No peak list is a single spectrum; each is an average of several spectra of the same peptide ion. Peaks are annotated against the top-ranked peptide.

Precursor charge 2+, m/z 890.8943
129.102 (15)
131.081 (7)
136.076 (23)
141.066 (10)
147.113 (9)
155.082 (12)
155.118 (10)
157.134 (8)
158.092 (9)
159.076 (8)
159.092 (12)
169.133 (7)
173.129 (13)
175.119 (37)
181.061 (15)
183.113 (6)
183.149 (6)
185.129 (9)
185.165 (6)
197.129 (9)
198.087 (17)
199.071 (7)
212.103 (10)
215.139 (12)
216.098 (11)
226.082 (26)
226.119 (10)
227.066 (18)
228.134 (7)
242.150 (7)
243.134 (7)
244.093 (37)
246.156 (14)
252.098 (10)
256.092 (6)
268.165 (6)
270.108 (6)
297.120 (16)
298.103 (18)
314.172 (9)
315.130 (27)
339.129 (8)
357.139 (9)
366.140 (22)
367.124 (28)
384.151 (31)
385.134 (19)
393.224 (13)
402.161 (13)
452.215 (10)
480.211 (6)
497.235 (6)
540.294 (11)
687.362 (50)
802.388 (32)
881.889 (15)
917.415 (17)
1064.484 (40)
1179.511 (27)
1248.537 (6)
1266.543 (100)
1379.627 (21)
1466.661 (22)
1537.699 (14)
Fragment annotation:
internal AS-CO	131.08
internal AS-H2O	141.07
y1-NH3	158.09
internal AS	159.08
y1	175.12
a2	216.10
b2-H2O	226.08
b2-NH3	227.07
b2	244.09
y2	246.16
b3-H2O	297.12
b3-NH3	298.10
b3	315.13
b4-H2O	384.15
b4-NH3	385.13
y3	393.22
b4	402.16
b5-H2O	497.24
y4	540.29
y5	687.36
y6	802.39
precursor-H2O²⁺	881.89
y7	917.42
y8	1064.48
y9	1179.51
y10-H2O	1248.54
y10	1266.54
y11	1379.63
y12	1466.66
y13	1537.70
Rank 1: QDASISDFDDFFFAR, probability 99%
Modifications: none
Theoretical neutral mass: 1779.7740 Da
Backbone bonds with an ion: 13 of 14
Order not shown by the fragments: Q1-D2

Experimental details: The sample under study is from Escherichia coli. The method of fragmentation was HCD.